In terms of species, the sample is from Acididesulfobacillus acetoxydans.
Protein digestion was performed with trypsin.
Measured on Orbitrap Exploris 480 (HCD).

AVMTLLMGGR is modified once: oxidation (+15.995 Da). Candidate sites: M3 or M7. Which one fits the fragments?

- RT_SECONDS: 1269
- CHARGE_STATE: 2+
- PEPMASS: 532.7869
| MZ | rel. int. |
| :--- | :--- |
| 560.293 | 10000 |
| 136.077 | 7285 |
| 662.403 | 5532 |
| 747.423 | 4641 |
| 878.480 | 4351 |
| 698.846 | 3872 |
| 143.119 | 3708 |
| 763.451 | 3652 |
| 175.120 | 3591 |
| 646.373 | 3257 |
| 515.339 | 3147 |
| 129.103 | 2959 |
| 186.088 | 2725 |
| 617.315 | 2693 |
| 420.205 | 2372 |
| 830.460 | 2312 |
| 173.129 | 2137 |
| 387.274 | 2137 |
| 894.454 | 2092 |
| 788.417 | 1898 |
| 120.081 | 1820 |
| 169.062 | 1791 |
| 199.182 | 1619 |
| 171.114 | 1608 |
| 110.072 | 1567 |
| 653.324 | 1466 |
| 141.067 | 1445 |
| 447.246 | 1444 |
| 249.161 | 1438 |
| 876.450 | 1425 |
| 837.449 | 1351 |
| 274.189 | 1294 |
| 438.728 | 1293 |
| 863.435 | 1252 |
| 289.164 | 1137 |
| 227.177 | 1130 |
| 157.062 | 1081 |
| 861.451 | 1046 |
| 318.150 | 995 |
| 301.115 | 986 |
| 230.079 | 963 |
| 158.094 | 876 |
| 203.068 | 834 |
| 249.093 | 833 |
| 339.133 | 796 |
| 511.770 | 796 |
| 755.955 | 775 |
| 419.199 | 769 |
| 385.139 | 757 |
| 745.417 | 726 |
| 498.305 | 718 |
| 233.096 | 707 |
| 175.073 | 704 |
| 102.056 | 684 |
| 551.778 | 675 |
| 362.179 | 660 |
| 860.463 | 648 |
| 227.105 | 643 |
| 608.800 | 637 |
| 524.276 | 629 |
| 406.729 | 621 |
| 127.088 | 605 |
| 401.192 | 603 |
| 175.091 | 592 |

Fits M3, not M7: y4 at 420.205, y6 at 646.373 and y7 at 747.423. The modification resides on M3; written in full, AVM(ox)TLLMGGR.

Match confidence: fairly confident
Fragment matches: 143.119 (a2), 158.094 (y1-NH3), 171.114 (b2), 175.120 (y1), 289.164 (y3), 318.150 (b3), 362.179 (internal-M(ox)TL), 401.192 (b4-H2O), 419.199 (b4), 420.205 (y4), 438.728 (y8-H2O(2+)), 524.276 (precursor-NH3(2+)), 646.373 (y6), 747.423 (y7), 830.460 (y8-CH4SO), 876.450 (y8-H2O), 894.454 (y8)
Probably mixed in: ANDTFQLVR/2 at m/z 532.28, with 186.088 (b2), 274.189 (y2), 301.115 (b3), 387.274 (y3), 662.403 (y5), 763.451 (y6), 878.480 (y7)